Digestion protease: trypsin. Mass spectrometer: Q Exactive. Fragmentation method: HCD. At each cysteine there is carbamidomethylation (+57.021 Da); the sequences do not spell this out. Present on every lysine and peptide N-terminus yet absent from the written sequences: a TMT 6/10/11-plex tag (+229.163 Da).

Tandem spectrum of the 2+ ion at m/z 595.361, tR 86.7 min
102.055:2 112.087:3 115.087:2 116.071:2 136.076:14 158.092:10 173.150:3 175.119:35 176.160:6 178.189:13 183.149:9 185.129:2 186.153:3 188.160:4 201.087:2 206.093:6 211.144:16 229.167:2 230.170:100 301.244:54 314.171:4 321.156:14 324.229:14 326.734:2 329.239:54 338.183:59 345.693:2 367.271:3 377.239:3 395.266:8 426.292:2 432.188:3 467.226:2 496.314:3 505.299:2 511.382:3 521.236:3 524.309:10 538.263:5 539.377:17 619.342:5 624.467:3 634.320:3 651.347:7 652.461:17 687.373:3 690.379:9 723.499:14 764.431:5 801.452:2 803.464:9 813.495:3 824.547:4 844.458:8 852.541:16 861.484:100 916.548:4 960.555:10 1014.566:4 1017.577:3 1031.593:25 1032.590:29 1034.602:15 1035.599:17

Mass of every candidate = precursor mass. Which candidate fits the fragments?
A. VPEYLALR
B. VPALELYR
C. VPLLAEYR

Best fit: C
The matched b and y ions number 5 for A, 7 for B and 13 for C.

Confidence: 99%
Annotated peaks: y7 = 861.484 | cleaved tag = 230.170 | y2 = 338.183 | b1 = 329.239 | a1 = 301.244 | y1 = 175.119 | b4 = 652.461 | b3 = 539.377 | int PL = 211.144 | b6 = 852.541 | int PLL = 324.229 | b5 = 723.499 | y2-NH3 = 321.156 | imm. Y = 136.076 | y1-NH3 = 158.092 | int PLLAE = 524.309 | int PL-CO = 183.149 | int PLLA = 395.266 | y7-NH3 = 844.458 | y5 = 651.347 | y6 = 764.431 | y4 = 538.263 | a6 = 824.547 | int LAE = 314.171 | a4 = 624.467 | a3 = 511.382 | y5-NH3 = 634.320 | y4-NH3 = 521.236 | int PLLAEY = 687.373 | imm. R-NH3 = 112.087 | int AE = 201.087 | int LA = 185.129 | y3 = 467.226 | b2 = 426.292 | imm. E = 102.055
Probable second peptide in the scan: FQNALLVR, 2+, precursor 595.37. Ions: b2 = 505.299 | b3 = 619.342 | b4 = 690.379 | b5 = 803.464 | y7 = 813.495 | b6 = 916.548